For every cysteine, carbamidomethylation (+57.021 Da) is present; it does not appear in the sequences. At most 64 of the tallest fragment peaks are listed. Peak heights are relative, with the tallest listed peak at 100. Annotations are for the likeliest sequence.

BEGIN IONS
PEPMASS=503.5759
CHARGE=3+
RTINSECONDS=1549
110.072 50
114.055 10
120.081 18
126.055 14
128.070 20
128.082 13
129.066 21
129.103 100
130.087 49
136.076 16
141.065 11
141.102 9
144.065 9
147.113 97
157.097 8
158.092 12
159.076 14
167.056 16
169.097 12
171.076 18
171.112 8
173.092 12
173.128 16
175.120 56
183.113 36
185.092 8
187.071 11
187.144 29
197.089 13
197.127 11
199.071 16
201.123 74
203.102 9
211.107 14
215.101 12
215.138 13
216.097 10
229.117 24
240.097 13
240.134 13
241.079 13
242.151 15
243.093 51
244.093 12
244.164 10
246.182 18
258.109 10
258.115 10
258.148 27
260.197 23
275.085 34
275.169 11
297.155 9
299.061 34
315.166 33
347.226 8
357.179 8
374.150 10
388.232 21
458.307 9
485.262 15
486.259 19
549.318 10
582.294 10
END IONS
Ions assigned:
147.113,y_1 +K
260.197,y_2 +L
347.226,y_3 +S
549.318,y_5 +TT
275.169,y_5 2+
582.294,y_10 2+
129.103,y_1-H2O
130.087,y_1-NH3
199.071,b_2-H2O
First choice: ESEEREEATTSLK (probable)
PTMs: none
Formula: C60H101N17O28
Mass error: +3.8 ppm
Share of listed intensity explained: 24%
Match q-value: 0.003
Protein match: HECT-type E3 ubiquitin transferase (eel-1, U4PBY0)
Species: Caenorhabditis elegans
Precursor neutral mass: 1507.706 Da

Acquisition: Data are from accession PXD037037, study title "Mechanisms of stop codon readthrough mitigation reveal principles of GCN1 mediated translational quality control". Species listed for the study: Caenorhabditis elegans and Homo sapiens. Digestion enzyme: trypsin. These are HCD spectra acquired on Q Exactive HF.